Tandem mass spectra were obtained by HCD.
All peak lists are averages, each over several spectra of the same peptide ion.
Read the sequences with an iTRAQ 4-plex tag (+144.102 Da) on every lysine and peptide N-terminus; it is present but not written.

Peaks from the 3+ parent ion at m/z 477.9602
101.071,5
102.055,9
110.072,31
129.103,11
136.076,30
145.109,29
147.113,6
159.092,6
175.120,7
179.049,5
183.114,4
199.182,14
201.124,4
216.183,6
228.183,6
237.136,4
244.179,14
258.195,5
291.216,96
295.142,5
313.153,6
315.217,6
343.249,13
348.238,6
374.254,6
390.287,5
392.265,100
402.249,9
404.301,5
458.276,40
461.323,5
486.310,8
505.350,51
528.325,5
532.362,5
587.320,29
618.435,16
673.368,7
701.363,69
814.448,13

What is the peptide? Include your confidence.
VVDENILITK (confidence 0.99)

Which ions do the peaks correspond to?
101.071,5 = none
102.055,9 = Imm-E
110.072,31 = none
129.103,11 = none
136.076,30 = none
145.109,29 = intact tag
147.113,6 = none
159.092,6 = none
175.120,7 = none
179.049,5 = none
183.114,4 = none
199.182,14 = none
201.124,4 = none
216.183,6 = a1
228.183,6 = none
237.136,4 = none
244.179,14 = b1
258.195,5 = none
291.216,96 = y1
295.142,5 = none
313.153,6 = none
315.217,6 = none
343.249,13 = b2
348.238,6 = none
374.254,6 = y2-H2O
390.287,5 = none
392.265,100 = y2
402.249,9 = none
404.301,5 = none
458.276,40 = b3
461.323,5 = none
486.310,8 = none
505.350,51 = y3
528.325,5 = none
532.362,5 = none
587.320,29 = b4
618.435,16 = y4
673.368,7 = a5
701.363,69 = b5
814.448,13 = b6

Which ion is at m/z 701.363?
The ion observed at m/z 701.363 is b5. It represents the first 5 residues (VVDEN), charge 1+.